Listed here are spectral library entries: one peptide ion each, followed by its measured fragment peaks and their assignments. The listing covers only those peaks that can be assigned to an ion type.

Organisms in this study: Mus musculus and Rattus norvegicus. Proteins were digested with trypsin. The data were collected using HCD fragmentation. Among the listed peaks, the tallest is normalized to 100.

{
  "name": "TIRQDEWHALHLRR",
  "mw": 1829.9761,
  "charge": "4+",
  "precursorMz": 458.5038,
  "mz": [451.778, 383.248, 159.092, 110.072, 743.370, 175.120, 614.329, 187.145, 301.521, 544.816, 539.958, 454.252, 347.730, 400.196, 443.268, 539.622, 209.106, 291.186, 454.001, 102.056, 112.087, 181.109, 282.673, 101.072],
  "intensity": [100, 90, 86, 79, 59, 59, 56, 49, 48, 24, 23, 20, 19, 18, 17, 16, 14, 12, 11, 10, 10, 9, 9, 9],
  "label": ["y7++", "y6++", "imm W", "imm H", "b6+", "y1+", "b5+", "a2+", "y7+++", "y8++", "y12+++ M+1", "prec-H2O++++ M+1", "y5++", "int. RQD", "y7-NH3++", "y12+++", "int. HA", "y4++", "prec-H2O++++", "imm E", "imm R-NH3", "int. HA-CO", "y4-NH3++", "imm Q"]
}
Conf.: very strong, 99%

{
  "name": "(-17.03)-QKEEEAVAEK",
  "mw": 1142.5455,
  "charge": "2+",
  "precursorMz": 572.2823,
  "mz": [129.103, 240.135, 347.194, 147.113, 904.427, 517.302, 775.387, 369.179, 351.168, 258.146, 130.087, 646.344, 222.125, 276.156, 446.263, 563.278, 698.307, 498.219, 886.426, 797.368, 102.056, 201.088, 868.405, 757.375, 480.208, 627.264, 223.108, 459.172, 370.127, 680.293, 300.157, 330.131, 609.255, 241.083, 628.336, 850.400, 173.093, 259.094, 329.183, 388.135, 470.227],
  "intensity": [100, 66, 57, 44, 37, 28, 28, 26, 25, 24, 23, 22, 22, 20, 20, 15, 12, 11, 11, 10, 10, 9, 9, 9, 9, 7, 7, 6, 6, 6, 5, 5, 5, 5, 4, 4, 4, 4, 4, 4, 3],
  "label": ["y1-H2O+", "b2+", "y3+", "y1+", "y8+", "y5+", "y7+", "b3+", "b3-H2O+", "y2-H2O+", "y1-NH3+", "y6+", "b2-H2O+", "y2+", "y4+", "prec-H2O++", "b6+", "b4+", "y8-H2O+", "b7+", "imm E", "int. EA", "b8+", "y7-H2O+", "b4-H2O+", "b5+", "b2-NH3+", "int. EEEA", "int. EEE-H2O", "b6-H2O+", "int. EAV", "int. EEA", "b5-H2O+", "int. EE-H2O", "y6-H2O+", "b8-H2O+", "int. EA-CO", "int. EE", "y3-H2O+", "int. EEE", "a4+"]
}
Conf.: very strong, 99%

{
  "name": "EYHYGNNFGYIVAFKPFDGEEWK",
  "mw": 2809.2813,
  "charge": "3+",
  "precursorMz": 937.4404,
  "mz": [1007.450, 129.103, 136.076, 430.174, 110.072, 120.082, 648.300, 159.092, 333.193, 412.164, 1082.431, 276.171, 147.113, 1245.503, 675.261, 1136.545, 1353.648, 1135.542, 301.131, 1110.530, 130.087, 273.136, 1358.585, 462.237, 444.225, 1064.440, 1282.620, 763.325, 990.449, 360.157, 593.238, 989.444, 546.222, 1065.423, 213.161, 614.742, 1452.703],
  "intensity": [100, 93, 61, 58, 56, 47, 32, 32, 31, 27, 22, 22, 18, 17, 17, 17, 15, 14, 14, 12, 11, 11, 10, 10, 10, 10, 10, 9, 9, 9, 8, 8, 8, 7, 7, 7, 7],
  "label": ["y8+", "y1-H2O+", "imm Y", "b3+", "imm H", "imm F", "y5+", "imm W", "y2+", "b3-H2O+", "b9+", "int. FK", "y1+", "b10+", "int. PFDGEE", "y9+ M+1", "y11+", "y9+", "int. YH", "b19++", "y1-NH3+", "int. YH-CO", "b11+", "y3+", "y3-H2O+", "b9-H2O+", "y10+", "y6+", "y8-H2O+ M+1", "int. PFD", "b4+", "y8-H2O+", "int. PFDGE", "b9-NH3+", "int. IV", "b10-NH3++", "y12+"]
}
Conf.: very strong, 99%

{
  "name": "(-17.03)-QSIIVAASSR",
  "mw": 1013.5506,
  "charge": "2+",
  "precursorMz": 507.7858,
  "mz": [491.259, 590.328, 420.222, 425.241, 397.246, 175.120, 349.185, 703.415, 185.166, 199.181, 312.154, 294.146, 173.129, 284.162, 245.125, 158.093, 332.157, 101.072, 213.162, 262.152, 171.113, 524.309, 143.118, 473.248, 115.088, 143.082, 112.087, 201.124, 230.116, 129.114, 572.318, 227.175, 242.152, 474.230],
  "intensity": [100, 80, 28, 26, 25, 18, 13, 12, 11, 9, 8, 8, 7, 7, 6, 6, 5, 5, 4, 4, 4, 4, 4, 3, 3, 3, 3, 2, 2, 2, 2, 2, 2, 2],
  "label": ["y5+", "y6+", "y4+", "b4+", "a4+", "y1+", "y3+", "y7+", "int. IV-CO", "int. II-CO", "b3+", "b3-H2O+", "int. SI-CO", "a3+", "y2-NH3+", "y1-NH3+", "y3-NH3+", "imm Q", "int. IV", "y2+", "int. VA", "b5+", "int. VA-CO", "y5-H2O+", "int. AA-CO", "int. AA", "imm R-NH3", "int. SI", "int. AAS", "imm R", "y6-H2O+", "int. II", "int. VAA", "y5-NH3+"]
}
Conf.: very strong, 99%

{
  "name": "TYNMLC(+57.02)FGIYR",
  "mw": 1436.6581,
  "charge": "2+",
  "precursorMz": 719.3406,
  "mz": [237.124, 815.388, 928.473, 1173.559, 265.120, 379.162, 136.076, 175.120, 1059.521, 655.360, 508.294, 278.116, 120.082, 218.097, 1156.529, 338.185, 246.093, 321.156, 359.176, 510.202, 365.130, 274.122, 478.214, 451.269, 104.054],
  "intensity": [100, 69, 53, 42, 28, 27, 27, 25, 24, 23, 15, 11, 10, 9, 9, 7, 7, 5, 5, 4, 4, 4, 4, 4, 3],
  "label": ["a2+", "y6+", "y7+", "y9+", "b2+", "b3+", "imm Y", "y1+", "y8+", "y5+", "y4+", "int. YN", "imm F", "int. NM-CO", "y9-NH3+", "y2+", "int. NM", "y2-NH3+", "int. NML", "b4+", "int. C(+57.02)FG", "int. LC(+57.02)", "int. LC(+57.02)FG", "y3+", "imm M"]
}
Conf.: very strong, 99%

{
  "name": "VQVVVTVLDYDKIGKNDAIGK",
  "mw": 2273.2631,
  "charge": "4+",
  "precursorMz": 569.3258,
  "mz": [228.135, 171.150, 129.103, 204.136, 775.920, 199.145, 718.873, 775.419, 327.203, 201.124, 173.129, 802.448, 875.979, 136.077, 211.109, 183.114, 875.472, 661.360, 200.140, 915.528, 426.272, 608.380, 157.134, 101.072, 617.329, 824.945, 130.087, 317.221, 147.114, 925.002, 522.317, 599.317, 626.392, 213.161, 388.260, 186.125, 244.130, 185.166, 300.194, 185.130, 229.118, 710.373, 745.432],
  "intensity": [100, 58, 45, 44, 41, 38, 37, 36, 34, 32, 31, 31, 29, 27, 25, 25, 24, 23, 21, 19, 17, 16, 15, 14, 12, 12, 11, 11, 11, 11, 10, 9, 9, 9, 9, 9, 8, 8, 8, 8, 7, 7, 7],
  "label": ["b2+", "int. VV-CO", "y1-H2O+", "y2+", "y14++ M+1", "int. VV", "y13++", "y14++", "b3+", "int. VT", "int. VT-CO", "y8+", "y16++ M+1", "imm Y", "b2-NH3+", "int. VT-H2O", "y16++", "y12++", "a2+", "y9+", "b4+", "b6-H2O+", "int. AI-CO", "imm Q", "y6+", "y15++", "y1-NH3+", "y3+", "y1+", "y17++", "y10++", "y6-H2O+", "b6+", "int. VL", "y4+", "y2-H2O+", "int. DK", "int. VL-CO", "y3-NH3+", "int. AI", "int. LD", "y13-NH3++", "y7+"]
}
Conf.: very strong, 99%